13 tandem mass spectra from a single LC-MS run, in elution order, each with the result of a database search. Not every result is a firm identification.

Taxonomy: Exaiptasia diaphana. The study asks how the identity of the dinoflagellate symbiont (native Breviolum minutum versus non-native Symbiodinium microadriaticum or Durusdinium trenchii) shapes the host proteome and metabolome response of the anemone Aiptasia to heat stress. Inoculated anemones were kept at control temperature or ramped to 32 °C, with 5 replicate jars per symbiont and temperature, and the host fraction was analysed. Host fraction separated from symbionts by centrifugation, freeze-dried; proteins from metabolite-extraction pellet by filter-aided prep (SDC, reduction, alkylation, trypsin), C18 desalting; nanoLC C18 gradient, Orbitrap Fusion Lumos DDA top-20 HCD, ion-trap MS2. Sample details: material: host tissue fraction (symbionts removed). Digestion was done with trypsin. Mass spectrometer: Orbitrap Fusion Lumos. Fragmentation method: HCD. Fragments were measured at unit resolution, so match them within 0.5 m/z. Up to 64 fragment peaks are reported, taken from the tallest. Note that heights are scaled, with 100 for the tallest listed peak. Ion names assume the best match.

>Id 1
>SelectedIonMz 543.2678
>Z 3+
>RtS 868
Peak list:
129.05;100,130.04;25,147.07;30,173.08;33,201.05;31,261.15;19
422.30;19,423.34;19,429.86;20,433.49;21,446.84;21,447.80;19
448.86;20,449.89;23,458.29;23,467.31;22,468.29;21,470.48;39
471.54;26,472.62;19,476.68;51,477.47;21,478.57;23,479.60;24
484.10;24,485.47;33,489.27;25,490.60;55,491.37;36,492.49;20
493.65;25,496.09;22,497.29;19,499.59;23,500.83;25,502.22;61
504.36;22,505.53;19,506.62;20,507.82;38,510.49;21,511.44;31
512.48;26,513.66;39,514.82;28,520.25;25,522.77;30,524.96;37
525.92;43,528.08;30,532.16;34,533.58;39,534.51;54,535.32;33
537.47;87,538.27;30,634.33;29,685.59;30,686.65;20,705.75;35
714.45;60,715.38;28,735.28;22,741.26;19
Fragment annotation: 129.05 [y1-H2O]; 147.07 [y1]; 173.08 [a2]; 201.05 [b2]; 261.15 [y2]; 476.68 [y11 3+]; 502.22 [y4]; 634.33 [y10 2+]; 714.45 [y11 2+]; 741.26 [b12 2+]
Putative peptide: AEC[+57.0215]H[+57.0215]VENTKLQNK (prob. 45%); else AEC[+57.0215]HVE[+57.0215]NTKLQNK (prob. 5%); else anything else (prob. 50%)
The site of the modification is ambiguous.

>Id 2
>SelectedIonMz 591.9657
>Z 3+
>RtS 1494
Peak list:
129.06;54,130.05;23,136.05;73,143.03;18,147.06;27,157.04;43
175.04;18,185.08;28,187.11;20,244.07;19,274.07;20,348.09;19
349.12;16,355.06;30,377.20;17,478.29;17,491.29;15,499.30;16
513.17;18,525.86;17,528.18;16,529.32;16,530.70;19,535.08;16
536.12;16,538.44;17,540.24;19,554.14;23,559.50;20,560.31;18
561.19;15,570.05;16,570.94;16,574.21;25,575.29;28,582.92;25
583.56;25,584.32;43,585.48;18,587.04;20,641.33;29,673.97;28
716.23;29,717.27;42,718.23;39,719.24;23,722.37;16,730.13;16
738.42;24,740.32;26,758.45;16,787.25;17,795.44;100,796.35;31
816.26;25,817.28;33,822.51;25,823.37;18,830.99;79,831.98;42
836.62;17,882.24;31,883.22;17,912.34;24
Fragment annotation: 129.06 [y1-H2O]; 136.05 [imm. Y]; 147.06 [y1]; 157.04 [a2]; 185.08 [b2]; 377.20 [y3]; 673.97 [y11 2+]; 738.42 [y12 2+]; 795.44 [y13 2+]; 830.99 [y14 2+]
Putative peptide: LANEGH[+57.0215]YAQDKITEK (prob. 25%); else LANEGHYAQD[+57.0215]KITEK (prob. 10%); else anything else (prob. 65%)
The site of the modification is ambiguous.

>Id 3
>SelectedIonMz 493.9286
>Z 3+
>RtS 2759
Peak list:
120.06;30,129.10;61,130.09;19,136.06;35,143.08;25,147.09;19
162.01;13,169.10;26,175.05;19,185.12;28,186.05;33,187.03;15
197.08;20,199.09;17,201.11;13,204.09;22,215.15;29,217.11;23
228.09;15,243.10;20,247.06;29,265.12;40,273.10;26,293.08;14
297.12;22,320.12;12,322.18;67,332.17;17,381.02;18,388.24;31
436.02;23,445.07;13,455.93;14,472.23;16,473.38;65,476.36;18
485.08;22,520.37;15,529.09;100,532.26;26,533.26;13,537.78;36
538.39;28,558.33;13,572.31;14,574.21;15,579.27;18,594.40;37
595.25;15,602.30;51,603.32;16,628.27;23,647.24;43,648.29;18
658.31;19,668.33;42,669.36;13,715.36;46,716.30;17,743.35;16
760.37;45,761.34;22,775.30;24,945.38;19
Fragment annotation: 129.10 [y1-H2O]; 136.06 [imm. Y]; 147.09 [y1]; 265.12 [a2]; 293.08 [b2]; 332.17 [y2]; 381.02 [y6 2+]; 473.38 [y8 2+]; 532.26 [y4]; 537.78 [y9 2+]; 574.21 [b5-H2O]; 594.40 [y10 2+]; 647.24 [y5]; 648.29 [y5 iso1]; 760.37 [y6]; 761.34 [y6 iso1]; 945.38 [y8]
Putative peptide: EYIEGQLDSLK[+57.0215]K (prob. 50%); else EYIEGQLDSLKK[+57.0215] (prob. 20%); else anything else (prob. 30%)
The site of the modification is ambiguous.

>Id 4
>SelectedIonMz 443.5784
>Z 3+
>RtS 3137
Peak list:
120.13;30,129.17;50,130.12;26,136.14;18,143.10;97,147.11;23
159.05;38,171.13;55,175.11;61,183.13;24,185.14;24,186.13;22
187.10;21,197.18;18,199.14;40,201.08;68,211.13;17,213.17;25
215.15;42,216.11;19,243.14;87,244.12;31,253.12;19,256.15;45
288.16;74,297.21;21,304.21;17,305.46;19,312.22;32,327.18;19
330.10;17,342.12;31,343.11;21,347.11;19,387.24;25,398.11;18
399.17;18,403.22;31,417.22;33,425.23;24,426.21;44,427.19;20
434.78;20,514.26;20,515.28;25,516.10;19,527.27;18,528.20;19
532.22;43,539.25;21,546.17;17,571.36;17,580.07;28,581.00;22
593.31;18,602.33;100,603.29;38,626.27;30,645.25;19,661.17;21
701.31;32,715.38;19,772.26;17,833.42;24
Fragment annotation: 143.10 [a1]; 171.13 [b1]; 175.11 [y1]; 304.21 [y2]; 327.18 [b2]; 399.17 [y3-H2O]; 417.22 [y3]; 426.21 [b3]; 539.25 [b4]; 546.17 [y4]; 580.07 [y9 2+]; 661.17 [y5]
Putative peptide: [+57.0215]-LRVLEDELER (prob. 85%); else anything else (prob. 15%)
PTMs: carbamidomethylation on the N-terminus | Calculated mass: 1327.7096 Da

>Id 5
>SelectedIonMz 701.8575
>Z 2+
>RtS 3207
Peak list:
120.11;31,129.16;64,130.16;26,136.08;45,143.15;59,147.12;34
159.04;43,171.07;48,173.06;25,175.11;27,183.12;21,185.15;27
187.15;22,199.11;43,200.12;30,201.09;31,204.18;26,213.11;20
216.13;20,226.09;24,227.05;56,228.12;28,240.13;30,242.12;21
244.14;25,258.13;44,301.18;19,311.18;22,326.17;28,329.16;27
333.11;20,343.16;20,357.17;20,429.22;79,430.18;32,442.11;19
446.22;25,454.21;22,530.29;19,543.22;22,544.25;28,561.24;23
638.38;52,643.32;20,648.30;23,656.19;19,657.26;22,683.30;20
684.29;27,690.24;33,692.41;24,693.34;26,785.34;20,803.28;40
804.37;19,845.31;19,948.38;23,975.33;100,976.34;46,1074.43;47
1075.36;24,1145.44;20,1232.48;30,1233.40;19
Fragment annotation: 143.15 [a2]; 147.12 [y1]; 171.07 [b2]; 240.13 [b3-H2O]; 258.13 [b3]; 301.18 [a4]; 311.18 [b4-H2O]; 329.16 [b4]; 333.11 [y3]; 446.22 [y4]; 543.22 [y5-H2O]; 544.25 [y5-NH3]; 561.24 [y5]; 690.24 [y6]; 785.34 [y7-H2O]; 803.28 [y7]; 804.37 [y7 iso1]; 975.33 [y8]; 976.34 [y8 iso1]; 1074.43 [y9]; 1075.36 [y9 iso1]; 1145.44 [y10]; 1232.48 [y11]; 1233.40 [y11 iso1]
Putative peptide: VASAVD[+57.0215]IEDLGEK (prob. 70%); else anything else (prob. 30%)

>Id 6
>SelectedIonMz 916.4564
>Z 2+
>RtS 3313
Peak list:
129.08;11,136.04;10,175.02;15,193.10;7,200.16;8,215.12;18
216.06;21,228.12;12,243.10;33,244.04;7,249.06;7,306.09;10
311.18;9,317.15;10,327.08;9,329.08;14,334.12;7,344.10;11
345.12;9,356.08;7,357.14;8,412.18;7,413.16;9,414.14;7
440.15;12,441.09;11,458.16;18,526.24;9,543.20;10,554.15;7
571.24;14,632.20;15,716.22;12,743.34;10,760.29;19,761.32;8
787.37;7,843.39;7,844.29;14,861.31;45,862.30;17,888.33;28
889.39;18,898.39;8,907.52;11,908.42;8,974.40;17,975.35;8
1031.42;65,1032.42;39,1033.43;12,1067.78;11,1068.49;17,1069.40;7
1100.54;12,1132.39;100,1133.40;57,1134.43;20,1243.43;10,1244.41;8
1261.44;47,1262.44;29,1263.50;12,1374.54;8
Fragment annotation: 175.02 [y1]; 215.12 [a2]; 228.12 [y2-H2O]; 243.10 [b2]; 317.15 [y3]; 327.08 [b3-NH3]; 344.10 [b3]; 440.15 [b4-H2O]; 458.16 [b4]; 543.20 [a5]; 554.15 [b5-NH3]; 571.24 [b5]; 632.20 [y5]; 743.34 [y6-NH3]; 760.29 [y6]; 761.32 [y6 iso1]; 843.39 [y7-H2O]; 844.29 [y7-NH3]; 861.31 [y7]; 862.30 [y7 iso1]; 907.52 [precursor-H2O 2+]; 974.40 [y8]; 975.35 [y8 iso1]; 1031.42 [y9]; 1032.42 [y9 iso1]; 1132.39 [y10]; 1133.40 [y10 iso1]; 1261.44 [y11]; 1262.44 [y11 iso1]; 1374.54 [y12]
Putative peptide: LETNLETGLTQE[+57.0215]EAAR (prob. 35%); else LETNLETGLTQEE[+57.0215]AAR (prob. 35%); else anything else (prob. 30%)
The site of the modification is ambiguous.

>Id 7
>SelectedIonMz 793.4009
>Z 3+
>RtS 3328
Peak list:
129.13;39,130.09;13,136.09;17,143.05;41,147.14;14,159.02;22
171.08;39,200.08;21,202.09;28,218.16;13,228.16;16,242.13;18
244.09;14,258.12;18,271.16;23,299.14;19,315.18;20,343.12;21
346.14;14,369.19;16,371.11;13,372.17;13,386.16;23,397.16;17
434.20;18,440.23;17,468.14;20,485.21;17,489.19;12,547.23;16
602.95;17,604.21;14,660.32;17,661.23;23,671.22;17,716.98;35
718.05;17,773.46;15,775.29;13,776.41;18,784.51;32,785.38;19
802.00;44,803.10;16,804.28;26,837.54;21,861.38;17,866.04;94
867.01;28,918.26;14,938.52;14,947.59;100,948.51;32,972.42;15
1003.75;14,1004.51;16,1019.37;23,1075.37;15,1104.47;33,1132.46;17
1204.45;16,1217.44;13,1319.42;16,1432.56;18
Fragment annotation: 129.13 [y1-H2O]; 136.09 [imm. Y]; 143.05 [a2]; 147.14 [y1]; 171.08 [b2]; 200.08 [y2-H2O]; 218.16 [y2]; 258.12 [b3]; 346.14 [y3]; 485.21 [b5]; 602.95 [y10 2+]; 660.32 [y11 2+]; 661.23 [y6]; 716.98 [y12 2+]; 773.46 [y13 2+]; 776.41 [b8]; 802.00 [y14 2+]; 837.54 [y15 2+]; 866.04 [y16 2+]; 947.59 [y17 2+]; 1075.37 [y9]; 1104.47 [y20 2+]; 1204.45 [y10]; 1319.42 [y11]; 1432.56 [y12]
Putative peptide: VASNLYGAGILDEND[+57.0215]KDTVQAK (prob. 40%); else VASNLYGAGILDENDKD[+57.0215]TVQAK (prob. 20%); else VASNLYGAGILDE[+57.0215]NDKDTVQAK (prob. 10%); else VASNLYGAGILDENDK[+57.0215]DTVQAK (prob. 5%); else anything else (prob. 25%)
The site of the modification is ambiguous.

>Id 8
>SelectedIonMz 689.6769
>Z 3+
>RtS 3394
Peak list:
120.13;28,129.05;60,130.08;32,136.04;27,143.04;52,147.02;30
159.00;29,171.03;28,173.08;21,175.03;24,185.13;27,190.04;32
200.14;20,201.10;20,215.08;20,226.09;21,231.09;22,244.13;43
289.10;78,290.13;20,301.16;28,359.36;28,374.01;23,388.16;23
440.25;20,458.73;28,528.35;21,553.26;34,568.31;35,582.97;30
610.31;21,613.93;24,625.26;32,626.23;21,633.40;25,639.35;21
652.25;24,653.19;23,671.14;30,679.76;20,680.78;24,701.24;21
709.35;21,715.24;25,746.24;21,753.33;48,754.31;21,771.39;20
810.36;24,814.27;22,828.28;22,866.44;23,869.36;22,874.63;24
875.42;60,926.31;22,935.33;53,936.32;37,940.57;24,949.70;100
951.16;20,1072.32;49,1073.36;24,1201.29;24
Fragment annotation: 175.03 [y1]; 440.25 [y3]; 553.26 [y4]; 652.25 [y5]; 715.24 [b5]; 753.33 [y6]; 754.31 [y6 iso1]; 810.36 [b6-H2O]; 814.27 [b13 2+]; 828.28 [b6]; 866.44 [y7]; 869.36 [b14-H2O 2+]; 1072.32 [b8]; 1073.36 [b8 iso1]; 1201.29 [b9]
Putative peptide: ERNE[+57.0215]ELEDELTVLQHR (prob. 30%); else E[+57.0215]RNEELEDELTVLQHR (prob. 30%); else [+57.0215]-ERNEELEDELTVLQHR (prob. 10%); else anything else (prob. 30%)
The site of the modification is ambiguous.

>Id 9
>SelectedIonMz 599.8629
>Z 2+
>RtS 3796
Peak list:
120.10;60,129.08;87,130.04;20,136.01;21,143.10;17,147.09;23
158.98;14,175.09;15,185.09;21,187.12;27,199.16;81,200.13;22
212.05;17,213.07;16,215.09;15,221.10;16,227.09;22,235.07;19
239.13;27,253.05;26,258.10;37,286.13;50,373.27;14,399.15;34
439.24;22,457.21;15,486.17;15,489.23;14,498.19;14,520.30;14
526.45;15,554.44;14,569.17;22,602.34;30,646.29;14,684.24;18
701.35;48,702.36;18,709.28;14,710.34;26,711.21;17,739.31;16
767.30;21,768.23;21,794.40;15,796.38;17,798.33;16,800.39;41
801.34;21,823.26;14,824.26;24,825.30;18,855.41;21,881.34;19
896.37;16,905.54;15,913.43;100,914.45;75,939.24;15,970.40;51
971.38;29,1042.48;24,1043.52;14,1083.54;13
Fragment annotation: 129.08 [a1]; 175.09 [y1]; 258.10 [a2]; 286.13 [b2]; 399.15 [b3]; 457.21 [y8 2+]; 498.19 [b4]; 602.34 [y5]; 684.24 [b6]; 701.35 [y6]; 702.36 [y6 iso1]; 794.40 [b7-H2O]; 800.39 [y7]; 801.34 [y7 iso1]; 913.43 [y8]; 914.45 [y8 iso1]; 1042.48 [y9]; 1043.52 [y9 iso1]
Putative peptide: [+57.0215]-VELVVSQVIR (prob. 45%); else VE[+57.0215]LVVSQVIR (prob. 40%); else anything else (prob. 15%)
The site of the modification is ambiguous.
Protein match: MD-2-related lipid-recognition domain-containing protein (A0A913XPE1) | Residues: 108-117 | Protein's organism: Exaiptasia diaphana

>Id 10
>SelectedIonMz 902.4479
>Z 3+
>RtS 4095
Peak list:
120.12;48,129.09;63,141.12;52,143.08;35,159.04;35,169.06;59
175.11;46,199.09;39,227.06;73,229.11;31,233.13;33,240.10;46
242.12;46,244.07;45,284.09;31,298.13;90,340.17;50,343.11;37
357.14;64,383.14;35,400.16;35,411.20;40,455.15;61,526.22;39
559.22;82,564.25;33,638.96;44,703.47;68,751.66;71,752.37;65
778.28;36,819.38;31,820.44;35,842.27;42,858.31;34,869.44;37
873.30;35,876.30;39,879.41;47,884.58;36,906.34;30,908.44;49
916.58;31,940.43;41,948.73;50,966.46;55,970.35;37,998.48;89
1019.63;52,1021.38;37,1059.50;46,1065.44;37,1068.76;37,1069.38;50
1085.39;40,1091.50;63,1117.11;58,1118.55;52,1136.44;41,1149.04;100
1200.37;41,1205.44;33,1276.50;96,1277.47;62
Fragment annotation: 120.12 [imm. F]; 175.11 [y1]; 242.12 [b2]; 357.14 [b3]; 819.38 [y6]; 1019.63 [y17 2+]; 1065.44 [y8]; 1069.38 [y18 2+]; 1118.55 [y19 2+]
Putative peptide: LQDLVVNEVDTNKDGFVTE[+57.0215]DEIR (prob. 10%); else LQDLVVNEVDTNKDGFVTED[+57.0215]EIR (prob. 10%); else LQDLVVNE[+57.0215]VDTNKDGFVTEDEIR (prob. 10%); else anything else (prob. 70%)
The site of the modification is ambiguous.

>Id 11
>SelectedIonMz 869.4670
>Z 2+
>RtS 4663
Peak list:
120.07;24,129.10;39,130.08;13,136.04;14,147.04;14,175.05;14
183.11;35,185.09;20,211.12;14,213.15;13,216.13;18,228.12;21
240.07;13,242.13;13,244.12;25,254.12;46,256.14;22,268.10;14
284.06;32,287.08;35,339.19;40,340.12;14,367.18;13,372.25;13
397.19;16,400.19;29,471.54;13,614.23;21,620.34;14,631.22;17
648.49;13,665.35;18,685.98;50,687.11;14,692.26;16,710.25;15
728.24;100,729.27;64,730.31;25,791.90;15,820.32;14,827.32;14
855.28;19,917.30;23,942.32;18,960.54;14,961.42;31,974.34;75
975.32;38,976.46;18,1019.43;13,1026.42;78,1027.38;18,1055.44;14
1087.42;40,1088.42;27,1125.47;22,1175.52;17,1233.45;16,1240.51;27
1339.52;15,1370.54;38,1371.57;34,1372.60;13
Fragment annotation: 129.10 [a2 or y1-H2O]; 147.04 [y1]; 242.13 [y2-H2O]; 254.12 [b3]; 367.18 [b4]; 685.98 [y12 2+]; 692.26 [y6]; 820.32 [y7 or b8]; 917.30 [y8]; 974.34 [y9]; 975.32 [y9 iso1]; 1087.42 [y10]; 1088.42 [y10 iso1]; 1370.54 [y12]; 1371.57 [y12 iso1]
Putative peptide: VGPLPWLGPQTEDSIK selected as M+1 (prob. 99%)
PTMs: none | Calculated mass: 1735.9145 Da | Protein match: Ferrochelatase (A0A913WWH1) | Residues: 283-298 | Protein's organism: Exaiptasia diaphana

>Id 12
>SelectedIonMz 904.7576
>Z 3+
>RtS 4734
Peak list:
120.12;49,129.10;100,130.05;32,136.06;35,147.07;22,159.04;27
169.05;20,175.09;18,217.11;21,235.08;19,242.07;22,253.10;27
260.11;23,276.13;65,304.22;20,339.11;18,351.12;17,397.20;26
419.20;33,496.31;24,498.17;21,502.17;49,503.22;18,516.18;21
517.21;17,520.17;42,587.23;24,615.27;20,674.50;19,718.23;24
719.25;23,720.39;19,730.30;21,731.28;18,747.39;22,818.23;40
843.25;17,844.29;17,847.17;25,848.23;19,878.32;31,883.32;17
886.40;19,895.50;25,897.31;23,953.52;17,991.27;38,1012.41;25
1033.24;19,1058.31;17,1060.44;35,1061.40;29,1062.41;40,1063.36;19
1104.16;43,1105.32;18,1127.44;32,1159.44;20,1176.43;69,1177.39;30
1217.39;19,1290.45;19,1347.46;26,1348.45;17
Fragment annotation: 120.12 [imm. F]; 129.10 [y1-H2O]; 136.06 [imm. Y]; 147.07 [y1]; 159.04 [imm. W]; 242.07 [y2-H2O]; 260.11 [y2]; 397.20 [y3]; 496.31 [y4]; 674.50 [y12 2+]; 718.23 [b6]; 818.23 [b21 3+]; 847.17 [b7]; 897.31 [y8]; 1012.41 [y9]; 1033.24 [b8]; 1062.41 [y18 2+]; 1104.16 [b9]; 1105.32 [b9 iso1]; 1127.44 [y10]; 1217.39 [b10]; 1290.45 [y11]; 1347.46 [y12]; 1348.45 [y12 iso1]
Putative peptide: DDKTEEEWALFGYDDSNTVVHLK selected as M+1 (prob. 99%)
PTMs: none | Calculated mass: 2710.2399 Da | Protein match: Coactosin-like protein (A0A913WRA1) | Residues: 18-40 | Protein's organism: Exaiptasia diaphana

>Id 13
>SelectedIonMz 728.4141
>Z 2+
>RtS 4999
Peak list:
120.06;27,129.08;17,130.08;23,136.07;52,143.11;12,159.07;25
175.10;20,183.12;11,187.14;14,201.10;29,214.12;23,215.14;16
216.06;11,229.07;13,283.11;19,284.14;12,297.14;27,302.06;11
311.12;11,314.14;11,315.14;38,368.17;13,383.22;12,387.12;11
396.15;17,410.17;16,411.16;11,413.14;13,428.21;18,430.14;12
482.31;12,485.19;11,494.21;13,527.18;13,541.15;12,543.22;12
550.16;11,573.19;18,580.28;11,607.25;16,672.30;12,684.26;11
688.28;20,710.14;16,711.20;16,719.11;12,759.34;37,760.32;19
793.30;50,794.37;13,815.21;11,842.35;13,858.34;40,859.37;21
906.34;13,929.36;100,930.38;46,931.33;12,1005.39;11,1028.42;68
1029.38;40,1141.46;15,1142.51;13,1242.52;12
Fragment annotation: 175.10 [y1]; 214.12 [b2]; 297.14 [b3-H2O]; 315.14 [b3]; 387.12 [y3]; 410.17 [b4-H2O]; 428.21 [b4]; 527.18 [b5]; 573.19 [y4]; 580.28 [b6-H2O]; 688.28 [y5]; 759.34 [y6]; 760.32 [y6 iso1]; 858.34 [y7]; 859.37 [y7 iso1]; 929.36 [y8]; 930.38 [y8 iso1]; 1028.42 [y9]; 1029.38 [y9 iso1]; 1141.46 [y10]; 1142.51 [y10 iso1]; 1242.52 [y11]
Putative peptide: VNTLVAVADE[+57.0215]LVR (prob. 70%); else VNTLVAVAD[+57.0215]ELVR (prob. 5%); else anything else (prob. 25%)
The site of the modification is ambiguous.